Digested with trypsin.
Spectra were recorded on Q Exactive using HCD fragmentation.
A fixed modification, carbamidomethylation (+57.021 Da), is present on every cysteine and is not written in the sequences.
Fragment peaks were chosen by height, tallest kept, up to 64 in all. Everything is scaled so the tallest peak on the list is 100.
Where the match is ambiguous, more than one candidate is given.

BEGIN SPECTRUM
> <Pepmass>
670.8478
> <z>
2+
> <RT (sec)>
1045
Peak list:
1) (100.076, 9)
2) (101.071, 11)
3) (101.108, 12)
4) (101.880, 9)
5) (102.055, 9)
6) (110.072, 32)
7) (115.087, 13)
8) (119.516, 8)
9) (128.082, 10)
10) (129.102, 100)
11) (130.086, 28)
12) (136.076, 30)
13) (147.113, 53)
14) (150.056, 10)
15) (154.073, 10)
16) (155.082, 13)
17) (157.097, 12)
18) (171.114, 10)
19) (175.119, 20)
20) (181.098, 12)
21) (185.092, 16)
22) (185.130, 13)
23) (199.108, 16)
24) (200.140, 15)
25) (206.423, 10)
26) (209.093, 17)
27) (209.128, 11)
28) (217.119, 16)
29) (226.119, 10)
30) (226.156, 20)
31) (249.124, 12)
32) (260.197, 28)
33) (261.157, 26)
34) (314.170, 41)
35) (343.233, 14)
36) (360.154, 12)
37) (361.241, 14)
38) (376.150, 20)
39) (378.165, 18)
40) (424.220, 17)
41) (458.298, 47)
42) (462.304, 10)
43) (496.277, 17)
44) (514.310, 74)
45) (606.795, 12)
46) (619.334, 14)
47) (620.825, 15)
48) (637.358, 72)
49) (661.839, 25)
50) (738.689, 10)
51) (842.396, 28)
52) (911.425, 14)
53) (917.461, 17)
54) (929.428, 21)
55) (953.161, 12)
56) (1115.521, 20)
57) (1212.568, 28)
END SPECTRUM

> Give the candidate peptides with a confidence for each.
KPSVSPSYAYNK (0.99)

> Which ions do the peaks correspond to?
  147.113 y1
  261.157 y2
  424.220 y3
  842.396 y7
  929.428 y8
  1115.521 y10
  1212.568 y11
  606.795 y11²⁺
  226.156 b2
  917.461 b9
  129.102 y1-H2O
  130.086 y1-NH3
  911.425 y8-H2O
  209.128 b2-NH3
  101.108 a1
  661.839 p-H2O²⁺
  136.076 immonium Y

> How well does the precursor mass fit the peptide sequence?
Since the calculated m/z is 670.8459, the error works out to +2.9 ppm.

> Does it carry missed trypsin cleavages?
No missed sites.